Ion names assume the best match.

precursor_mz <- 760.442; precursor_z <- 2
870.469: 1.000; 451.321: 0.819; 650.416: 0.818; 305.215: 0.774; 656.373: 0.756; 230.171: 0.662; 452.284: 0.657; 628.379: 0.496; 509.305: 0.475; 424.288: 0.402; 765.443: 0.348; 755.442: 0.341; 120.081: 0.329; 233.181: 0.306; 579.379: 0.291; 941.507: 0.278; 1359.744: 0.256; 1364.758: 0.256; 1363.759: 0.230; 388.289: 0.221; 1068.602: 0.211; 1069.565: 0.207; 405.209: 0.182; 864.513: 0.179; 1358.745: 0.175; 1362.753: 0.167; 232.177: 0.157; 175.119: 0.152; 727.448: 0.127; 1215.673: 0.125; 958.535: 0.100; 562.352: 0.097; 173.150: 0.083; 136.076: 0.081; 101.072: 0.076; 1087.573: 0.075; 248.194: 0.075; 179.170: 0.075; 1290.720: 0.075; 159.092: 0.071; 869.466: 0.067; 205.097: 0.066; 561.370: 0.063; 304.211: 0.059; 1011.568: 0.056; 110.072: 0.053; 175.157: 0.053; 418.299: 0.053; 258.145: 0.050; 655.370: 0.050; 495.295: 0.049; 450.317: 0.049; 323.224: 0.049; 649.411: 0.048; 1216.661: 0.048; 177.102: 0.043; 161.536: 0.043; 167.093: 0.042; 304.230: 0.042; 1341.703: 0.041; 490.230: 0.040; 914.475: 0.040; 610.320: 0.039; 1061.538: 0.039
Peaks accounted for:
| m/z | ion |
|---|---|
| 101.07 | imm(Q) |
| 120.08 | imm(F) |
| 177.10 | int GF-CO |
| 205.10 | int GF |
| 305.22 | whole tag |
| 424.29 | a1 |
| 451.32 | y1 |
| 452.28 | b1 |
| 509.31 | b2 |
| 561.37 | y2-H2O |
| 562.35 | y2-NH3 |
| 579.38 | y2 |
| 628.38 | a3 |
| 650.42 | y3 |
| 656.37 | b3 |
| 727.45 | a4 |
| 755.44 | b4 |
| 765.44 | y4 |
| 864.51 | y5 |
| 870.47 | b5 |
| 941.51 | b6 |
| 1068.60 | y7 |
| 1069.57 | b7 |
First choice: [TMTpro]-FGFVDAQK[TMTpro]
Probability: 0.99
Competing matches: none
Modifications: a TMTpro tag on the N-terminus and a TMTpro tag on K8 | Chemical formula: C59[13C]14H112N12[15N]4O18 | Calculated mass: 1518.8692 Da | Intensity explained: 66% | Bonds covered: 7 of 7 | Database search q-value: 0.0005 | Protein match: Pre-mRNA-processing-splicing factor 8 (PRPF8, Q6P2Q9) | Position in protein: 51-58 | Taxon: Homo sapiens | Observed mass: 1518.869 Da

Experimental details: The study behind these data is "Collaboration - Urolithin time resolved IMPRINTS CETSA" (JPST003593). The sample originates from Homo sapiens. The protease used was trypsin. Tandem mass spectra were obtained on Q Exactive by means of HCD fragmentation.